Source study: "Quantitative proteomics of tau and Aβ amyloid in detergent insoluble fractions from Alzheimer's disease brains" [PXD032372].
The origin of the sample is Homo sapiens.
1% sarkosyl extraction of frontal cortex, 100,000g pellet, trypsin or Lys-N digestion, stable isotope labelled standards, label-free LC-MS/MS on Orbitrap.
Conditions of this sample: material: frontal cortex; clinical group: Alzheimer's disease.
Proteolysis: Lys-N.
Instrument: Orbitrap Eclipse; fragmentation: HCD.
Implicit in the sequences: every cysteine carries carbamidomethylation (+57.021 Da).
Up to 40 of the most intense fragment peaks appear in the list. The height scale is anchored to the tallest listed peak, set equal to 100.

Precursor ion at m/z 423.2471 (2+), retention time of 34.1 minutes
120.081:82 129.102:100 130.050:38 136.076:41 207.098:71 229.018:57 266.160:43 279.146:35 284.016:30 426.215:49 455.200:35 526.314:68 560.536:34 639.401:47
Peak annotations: 207.098 [y(2)], 266.160 [b(2)], 526.314 [b(4)], 639.401 [b(5)], 120.081 [immonium F]
Best hit: KHLFLTS
Match confidence: very likely, 95%
Mods: none | Elemental formula: C40H64N10O10 | Error: -1.2 ppm | Explained intensity: 42% | Bond coverage: 3 of 6 | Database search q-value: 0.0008 | Organism: Homo sapiens | Measured neutral mass: 844.480 Da | Order not shown by the fragments: K1-H2, L3-F4, T6-S7